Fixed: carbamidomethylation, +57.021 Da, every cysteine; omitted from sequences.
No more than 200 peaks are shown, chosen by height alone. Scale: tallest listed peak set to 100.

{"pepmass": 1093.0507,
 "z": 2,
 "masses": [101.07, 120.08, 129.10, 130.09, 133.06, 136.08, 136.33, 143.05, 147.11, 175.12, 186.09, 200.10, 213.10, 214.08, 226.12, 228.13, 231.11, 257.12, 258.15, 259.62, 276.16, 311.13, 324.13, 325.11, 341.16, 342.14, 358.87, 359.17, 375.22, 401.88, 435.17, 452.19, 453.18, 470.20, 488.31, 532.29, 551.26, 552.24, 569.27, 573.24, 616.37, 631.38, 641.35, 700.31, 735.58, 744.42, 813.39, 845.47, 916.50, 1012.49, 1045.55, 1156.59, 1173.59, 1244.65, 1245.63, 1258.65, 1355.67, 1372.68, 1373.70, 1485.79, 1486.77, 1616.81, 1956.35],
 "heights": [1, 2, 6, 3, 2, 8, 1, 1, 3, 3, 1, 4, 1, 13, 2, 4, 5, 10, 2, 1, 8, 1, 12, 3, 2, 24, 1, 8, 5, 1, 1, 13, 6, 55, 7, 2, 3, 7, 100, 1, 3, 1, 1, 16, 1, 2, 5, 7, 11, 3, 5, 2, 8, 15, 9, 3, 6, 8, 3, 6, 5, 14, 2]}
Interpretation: [Formyl]-NAQQVMLQAQEATQQLVEK
P(correct): 85%
Modified residues: formylation on the N-terminus; Elemental formula: C91H153N27O33S; Calculated monoisotopic mass: 2184.0845 Da; Intensity explained: 85%; Bonds covered: 18 of 18; Source protein: Kinesin-like protein (Tb10.61.1750, Q388B7); Location: 295-313; Precursor neutral mass: 2184.087 Da; Residues whose order the peaks leave open: none
Fragment annotation: 147.11: y1, 276.16: y2, 375.22: y3, 488.31: y4, 616.37: y5, 744.42: y6, 845.47: y7, 916.50: y8, 1045.55: y9, 1173.59: y10, 1244.65: y11, 1372.68: y12, 1485.79: y13, 1616.81: y14, 143.05: b1, 214.08: b2, 342.14: b3, 470.20: b4, 569.27: b5, 700.31: b6, 813.39: b7, 1012.49: b9, 129.10: y1-H2O, 130.09: y1-NH3, 258.15: y2-H2O, 1156.59: y10-NH3, 1355.67: y12-NH3, 324.13: b3-H2O, 325.11: b3-NH3, 452.19: b4-H2O, 453.18: b4-NH3, 551.26: b5-H2O, 552.24: b5-NH3, 186.09: a2, 200.10: int AQ, 228.13: int QV, 257.12: int QQ, 101.07: imm. Q

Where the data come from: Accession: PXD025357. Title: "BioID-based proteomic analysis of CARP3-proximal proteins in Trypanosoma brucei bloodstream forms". The sample was prepared from Trypanosoma brucei. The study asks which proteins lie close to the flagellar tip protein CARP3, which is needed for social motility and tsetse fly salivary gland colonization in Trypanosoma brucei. Experimental condition: material: cells; time: bloodstream form. Digestion was done with trypsin. Recorded on Q Exactive. Processing: isotope clusters collapsed and converted to charge 1; other peaks left as measured.